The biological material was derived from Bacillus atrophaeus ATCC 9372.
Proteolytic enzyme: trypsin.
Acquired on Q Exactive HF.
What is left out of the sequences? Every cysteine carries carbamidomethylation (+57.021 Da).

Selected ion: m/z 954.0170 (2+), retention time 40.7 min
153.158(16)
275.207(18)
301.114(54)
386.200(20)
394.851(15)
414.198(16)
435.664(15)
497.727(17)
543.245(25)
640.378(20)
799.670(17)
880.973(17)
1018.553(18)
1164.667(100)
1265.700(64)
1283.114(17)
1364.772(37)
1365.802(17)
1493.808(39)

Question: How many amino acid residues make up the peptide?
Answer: Number of residues: 17.

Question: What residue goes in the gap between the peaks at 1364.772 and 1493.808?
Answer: Measured gap 129.036 versus residue mass 129.043: a match to glutamate (E).

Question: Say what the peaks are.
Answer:
mz,ion
1164.667,y10
1265.700,y11
301.114,b3
1493.808,y13
1364.772,y12
543.245,b5
640.378,y5
386.200,a4
275.207,y2
880.973,b16(2+)
414.198,b4

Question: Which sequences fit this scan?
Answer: GENIEVTPALKDHVEKK
Conf.: secure

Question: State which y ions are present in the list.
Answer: y2, y5, y10, y11, y12 and y13.

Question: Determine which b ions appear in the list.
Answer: b3, b4, b5 and b16.